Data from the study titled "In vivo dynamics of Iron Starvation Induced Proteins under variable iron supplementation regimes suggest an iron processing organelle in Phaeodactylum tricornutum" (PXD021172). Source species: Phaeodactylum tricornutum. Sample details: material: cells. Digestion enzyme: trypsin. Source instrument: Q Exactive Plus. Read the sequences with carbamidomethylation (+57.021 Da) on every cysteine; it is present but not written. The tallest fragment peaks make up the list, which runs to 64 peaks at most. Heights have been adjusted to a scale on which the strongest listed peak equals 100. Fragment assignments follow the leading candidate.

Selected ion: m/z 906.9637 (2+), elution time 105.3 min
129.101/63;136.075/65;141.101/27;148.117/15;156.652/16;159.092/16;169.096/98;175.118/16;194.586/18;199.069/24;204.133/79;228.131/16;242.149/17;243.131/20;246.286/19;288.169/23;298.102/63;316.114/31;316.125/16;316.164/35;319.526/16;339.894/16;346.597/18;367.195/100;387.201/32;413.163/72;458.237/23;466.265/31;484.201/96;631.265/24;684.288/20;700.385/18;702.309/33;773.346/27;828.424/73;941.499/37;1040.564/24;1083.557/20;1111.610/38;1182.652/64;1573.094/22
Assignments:
y(1)-H2O: 129.101
imm. Y: 136.075
internal-PA-CO: 141.101
internal-PA: 169.096
y(2): 204.133
internal-AAV: 242.149
b(3)-H2O: 298.102
b(3): 316.114
internal-PAF: 316.164
y(3): 367.195
internal-PAFA: 387.201
b(4): 413.163
internal-PAFAA: 458.237
y(4): 466.265
b(5): 484.201
b(6): 631.265
b(7)-H2O: 684.288
b(7): 702.309
b(8): 773.346
y(7): 828.424
y(8): 941.499
y(9): 1040.564
y(10): 1111.610
y(11): 1182.652
Assignment: [+27.9949]-ASEPAFAAVLSQFVYGK [90%]
Mods: formylation on the N-terminus; Theoretical neutral mass: 1811.9094 Da; Precursor mass error: +1.9 ppm; Share of listed intensity explained: 79%; Bonds covered: 11 of 16; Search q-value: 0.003; From protein: Phosphoenolpyruvate/phosphate translocator (Tpt1, Q84XB7); Taxon: Phaeodactylum tricornutum; Measured neutral mass: 1811.913 Da